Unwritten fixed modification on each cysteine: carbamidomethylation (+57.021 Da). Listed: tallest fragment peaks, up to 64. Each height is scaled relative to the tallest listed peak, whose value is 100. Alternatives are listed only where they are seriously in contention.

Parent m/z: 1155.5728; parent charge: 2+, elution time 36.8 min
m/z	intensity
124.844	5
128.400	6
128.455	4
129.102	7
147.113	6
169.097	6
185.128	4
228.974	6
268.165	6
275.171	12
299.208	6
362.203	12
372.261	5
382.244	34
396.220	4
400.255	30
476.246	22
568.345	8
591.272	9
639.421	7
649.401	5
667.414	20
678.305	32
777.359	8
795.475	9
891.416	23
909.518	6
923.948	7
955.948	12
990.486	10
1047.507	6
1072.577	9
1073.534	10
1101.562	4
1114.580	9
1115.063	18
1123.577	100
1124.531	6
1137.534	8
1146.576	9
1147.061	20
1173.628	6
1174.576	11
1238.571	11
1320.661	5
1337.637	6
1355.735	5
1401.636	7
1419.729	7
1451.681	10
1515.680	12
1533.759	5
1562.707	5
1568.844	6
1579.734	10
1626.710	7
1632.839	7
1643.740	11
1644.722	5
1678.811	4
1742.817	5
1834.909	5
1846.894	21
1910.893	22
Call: KGLTPAVQNYTM[Oxidation]VNVSDNSGAK [99%]
Precursor mass error: -0.5 ppm | Share of listed intensity explained: 85% | Backbone bonds with an ion: 17 of 21 | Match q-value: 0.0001 | Order not fixed by the main ion series: K1-L3, P5-A6, G20-A21
Matched peaks: y(1)-H2O 129.102, y(1) 147.113, b(2)-NH3 169.097, int(PAV) 268.165, y(3) 275.171, b(3) 299.208, y(4) 362.203, a(4) 372.261, b(4)-H2O 382.244, b(4) 400.255, y(5) 476.246, b(6) 568.345, y(6) 591.272, a(7) 639.421, b(7)-H2O 649.401, b(7) 667.414, y(7) 678.305, b(8) 795.475, y(9) 891.416, b(9) 909.518, y(18)-CH4SO²⁺ 923.948, y(18)²⁺ 955.948, y(10) 990.486, b(10) 1072.577, precursor-CH4SO²⁺ 1123.577, precursor-H2O²⁺ 1146.576, precursor-NH3²⁺ 1147.061, b(11) 1173.628, y(12)-CH4SO 1174.576, y(12) 1238.571, b(12) 1320.661, y(13)-CH4SO 1337.637, b(13)-CH4SO 1355.735, y(13) 1401.636, b(13) 1419.729, y(14)-CH4SO 1451.681, y(14) 1515.680, b(14) 1533.759, b(15)-CH4SO 1568.844, y(15)-CH4SO 1579.734, y(15)-NH3 1626.710, b(15) 1632.839, y(15) 1643.740, y(16)-CH4SO 1678.811, y(16) 1742.817, b(17) 1834.909, y(18)-CH4SO 1846.894, y(18) 1910.893

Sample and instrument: Sample conditions: organism: Metallosphaera javensis; material: whole cells; treatment: none (host monoculture). The sample was digested using trypsin. Mass spectrometer Orbitrap Exploris 480, fragmentation HCD.